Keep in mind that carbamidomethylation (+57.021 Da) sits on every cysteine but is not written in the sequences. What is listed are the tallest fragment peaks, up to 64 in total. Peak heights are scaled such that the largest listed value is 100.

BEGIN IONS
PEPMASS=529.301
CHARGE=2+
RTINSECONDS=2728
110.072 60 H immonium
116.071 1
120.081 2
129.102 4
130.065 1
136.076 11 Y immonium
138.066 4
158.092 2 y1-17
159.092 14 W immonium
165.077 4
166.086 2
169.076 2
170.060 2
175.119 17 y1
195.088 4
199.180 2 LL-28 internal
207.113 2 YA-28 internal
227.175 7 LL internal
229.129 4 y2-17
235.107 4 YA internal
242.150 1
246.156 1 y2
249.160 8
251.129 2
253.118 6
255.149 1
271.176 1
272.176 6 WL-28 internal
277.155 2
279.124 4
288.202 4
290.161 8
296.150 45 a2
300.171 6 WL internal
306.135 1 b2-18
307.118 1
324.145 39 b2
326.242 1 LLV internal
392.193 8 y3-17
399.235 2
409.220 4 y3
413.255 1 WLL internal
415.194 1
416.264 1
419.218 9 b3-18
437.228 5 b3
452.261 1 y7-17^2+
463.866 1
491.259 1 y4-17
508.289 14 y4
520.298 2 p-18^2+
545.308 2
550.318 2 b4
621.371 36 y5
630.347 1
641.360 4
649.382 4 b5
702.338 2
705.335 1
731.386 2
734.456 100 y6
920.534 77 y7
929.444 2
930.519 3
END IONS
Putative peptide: HWLLVYAR (prob. 99%)
Modified residues: none; Matched intensity: 85%; Bonds covered: 7 of 7; Organism: Homo sapiens; Observed mass: 1056.587 Da; Order not fixed by the main ion series: none

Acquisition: The analysed material came from Homo sapiens. The peptides come from proteins digested with trypsin. The fragmentation method was HCD.